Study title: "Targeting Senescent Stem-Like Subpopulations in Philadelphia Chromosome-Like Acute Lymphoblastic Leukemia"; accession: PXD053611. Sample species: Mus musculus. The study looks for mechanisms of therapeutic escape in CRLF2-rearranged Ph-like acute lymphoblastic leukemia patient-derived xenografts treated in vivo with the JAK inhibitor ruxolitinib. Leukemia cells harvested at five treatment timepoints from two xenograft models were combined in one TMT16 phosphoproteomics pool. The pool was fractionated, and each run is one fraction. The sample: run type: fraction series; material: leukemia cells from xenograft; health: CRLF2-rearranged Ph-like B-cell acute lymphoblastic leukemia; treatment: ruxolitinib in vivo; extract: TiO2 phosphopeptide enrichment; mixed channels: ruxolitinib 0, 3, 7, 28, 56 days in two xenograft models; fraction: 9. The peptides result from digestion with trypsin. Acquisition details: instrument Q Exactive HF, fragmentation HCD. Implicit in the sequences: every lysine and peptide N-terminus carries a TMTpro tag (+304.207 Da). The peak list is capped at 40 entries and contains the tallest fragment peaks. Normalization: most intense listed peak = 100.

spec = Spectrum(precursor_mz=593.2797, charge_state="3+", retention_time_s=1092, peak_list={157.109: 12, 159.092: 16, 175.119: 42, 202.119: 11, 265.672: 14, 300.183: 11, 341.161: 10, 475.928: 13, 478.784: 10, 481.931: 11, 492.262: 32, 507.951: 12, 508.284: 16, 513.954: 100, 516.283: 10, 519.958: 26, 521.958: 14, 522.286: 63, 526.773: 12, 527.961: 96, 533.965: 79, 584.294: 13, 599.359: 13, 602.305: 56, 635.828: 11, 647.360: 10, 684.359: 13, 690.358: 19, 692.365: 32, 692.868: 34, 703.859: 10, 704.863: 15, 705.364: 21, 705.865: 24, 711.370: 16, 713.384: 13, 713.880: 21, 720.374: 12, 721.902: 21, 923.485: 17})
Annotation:
175.119,y1
602.305,y5
492.262,y8++
157.109,y1-H2O
584.294,y5-H2O
526.773,y9-H3PO4++
265.672,b2-H3PO4++
159.092,imm. W
Likeliest peptide: S[Phospho]RS[Phospho]PQRPGWSR
Estimated probability: 85%
Other possibilities: none of these (confidence 15%)
Modifications: phosphorylation on S1 and phosphorylation on S3
Molecular formula: C63[13C]7H115N23[15N]2O25P2
Calculated monoisotopic mass: 1776.8147 Da
Precursor error: +1.5 ppm
Intensity explained: 20%
Backbone bonds with an ion: 3 of 10
Measured neutral mass: 1776.817 Da
Residues the ladder does not order: S1-S3, P4-R6, P7-S10